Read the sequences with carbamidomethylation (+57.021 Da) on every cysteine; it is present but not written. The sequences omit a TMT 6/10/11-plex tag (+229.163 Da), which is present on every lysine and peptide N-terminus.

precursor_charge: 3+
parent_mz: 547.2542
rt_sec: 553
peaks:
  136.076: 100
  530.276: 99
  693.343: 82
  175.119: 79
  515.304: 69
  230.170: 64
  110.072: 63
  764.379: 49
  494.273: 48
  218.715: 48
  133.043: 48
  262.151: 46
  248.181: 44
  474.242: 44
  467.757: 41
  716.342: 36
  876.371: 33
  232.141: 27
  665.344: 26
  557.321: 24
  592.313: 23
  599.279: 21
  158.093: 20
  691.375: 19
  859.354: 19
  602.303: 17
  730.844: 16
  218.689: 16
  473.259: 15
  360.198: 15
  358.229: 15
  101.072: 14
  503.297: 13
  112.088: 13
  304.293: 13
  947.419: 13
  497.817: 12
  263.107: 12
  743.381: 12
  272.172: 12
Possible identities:
  QDGYACNQNQGR 0.99
PTMs: only the fixed ones | Molecular formula: C62[13C]4H103N22[15N]O24S | Cleavages seen: 11 of 11 | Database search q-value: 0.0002 | Observed mass: 1638.741 Da
Ion assignments:
imm Q	101.072
imm R-NH3	112.088
imm C(cam)	133.043
imm Y	136.076
y1-NH3	158.093
y1	175.119
intact tag	230.170
y2	232.141
b1	358.229
y3	360.198
b2	473.259
y4	474.242
b3	530.276
y5	602.303
a4	665.344
b4	693.343
y6	716.342
b5	764.379
y7-NH3	859.354
y7	876.371
y8	947.419

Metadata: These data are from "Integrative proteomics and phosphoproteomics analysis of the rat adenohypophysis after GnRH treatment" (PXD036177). Taxon: Rattus norvegicus. Sample details: material: adenohypophysis; multiplexed conditions: negative control and GnRH (gonadorelin) treated. Digestion enzyme: trypsin. The mass spectrometer used was Q Exactive HF, with HCD as the fragmentation method.